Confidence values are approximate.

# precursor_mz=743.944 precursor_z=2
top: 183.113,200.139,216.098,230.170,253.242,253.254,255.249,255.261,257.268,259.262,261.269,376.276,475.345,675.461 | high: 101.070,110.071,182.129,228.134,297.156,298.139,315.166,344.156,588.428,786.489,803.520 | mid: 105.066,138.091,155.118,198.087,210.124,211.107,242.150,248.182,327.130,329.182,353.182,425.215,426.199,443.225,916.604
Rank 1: QVSQQLQSLVK[TMT6plex]
Estimated confidence: 0.99
Runners-up: n/a
Modified residues: a TMT 6/10/11-plex tag on K11
Matched intensity: 46%
Protein match: Vitellogenin (MGAL_10B083961, A0A8B6F3S5)
Protein positions: 1374-1384
Precursor neutral mass: 1485.873 Da
Explained peaks: 376.276 -> y1; 475.345 -> y2; 588.428 -> y3; 675.461 -> y4; 803.520 -> y5; 916.604 -> y6; 228.134 -> b2; 315.166 -> b3; 443.225 -> b4; 786.489 -> y5-NH3; 210.124 -> b2-H2O; 211.107 -> b2-NH3; 297.156 -> b3-H2O; 298.139 -> b3-NH3; 425.215 -> b4-H2O; 426.199 -> b4-NH3; 101.070 -> a1; 200.139 -> a2; 329.182 -> int LQS; 344.156 -> int SQQ; 230.170 -> intact tag

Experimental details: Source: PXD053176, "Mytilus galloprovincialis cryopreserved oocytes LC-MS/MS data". The specimen is from Mytilus galloprovincialis. Recorded for this sample: material: oocytes; multiplexed conditions: seawater control, DMSO 1.5 M, ethylene glycol 1.5 M, each cryoprotectant with flash freezing or monitored slow freezing; fraction: 4. Protein cleavage by trypsin. The data come from LTQ Orbitrap Elite.